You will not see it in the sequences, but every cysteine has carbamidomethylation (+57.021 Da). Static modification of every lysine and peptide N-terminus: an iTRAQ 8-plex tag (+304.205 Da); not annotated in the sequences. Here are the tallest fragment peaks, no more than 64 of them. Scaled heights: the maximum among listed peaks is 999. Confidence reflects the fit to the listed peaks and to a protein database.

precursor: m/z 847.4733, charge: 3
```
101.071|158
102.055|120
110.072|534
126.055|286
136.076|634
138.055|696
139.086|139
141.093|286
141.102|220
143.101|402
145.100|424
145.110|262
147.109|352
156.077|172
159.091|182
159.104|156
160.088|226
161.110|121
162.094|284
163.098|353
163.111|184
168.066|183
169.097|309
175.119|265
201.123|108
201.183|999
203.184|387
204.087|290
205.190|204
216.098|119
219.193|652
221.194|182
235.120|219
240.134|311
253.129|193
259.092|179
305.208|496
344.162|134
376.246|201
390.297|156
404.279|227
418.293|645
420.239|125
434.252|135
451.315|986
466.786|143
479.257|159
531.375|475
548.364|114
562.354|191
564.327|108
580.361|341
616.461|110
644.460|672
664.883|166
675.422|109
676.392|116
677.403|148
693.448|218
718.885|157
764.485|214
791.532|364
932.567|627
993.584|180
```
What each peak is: y1 +K = 451.32, y2 +E = 580.36, y3 +I = 693.45, y4 +A = 764.49, y6 +PA = 932.57, y6^2 = 466.79, b1 +L = 418.29, b2 +L = 531.38, b3 +L = 644.46, b4 +F = 791.53, b6 +SD = 993.58, y2-H2O = 562.35, y3-H2O = 675.42, a1 = 390.30, a3 = 616.46, internal PAA = 240.13, immonium Q = 101.07, immonium E = 102.06, whole tag = 305.21
ID: LLLFSDGNSQGATPAAIEK
Probability: 99%
Chemical formula: C99[13C]14H186N28[15N]2O35; Error: -5.0 ppm; Explained intensity: 35%; Bonds covered: 10 of 18; Source protein: Collagen alpha-1(VI) chain (COL6A1, P12109); Species: Homo sapiens; Neutral mass: 2539.398 Da; Order not fixed by the main ion series: S5-D6, G7-T13, P14-A15

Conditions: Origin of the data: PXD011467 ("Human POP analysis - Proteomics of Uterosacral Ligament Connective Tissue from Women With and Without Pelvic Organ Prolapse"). Sample from Homo sapiens. Conditions of this sample: material: uterosacral ligament connective tissue. Proteins were cut into peptides with trypsin. Measurements were performed with Q Exactive as the instrument.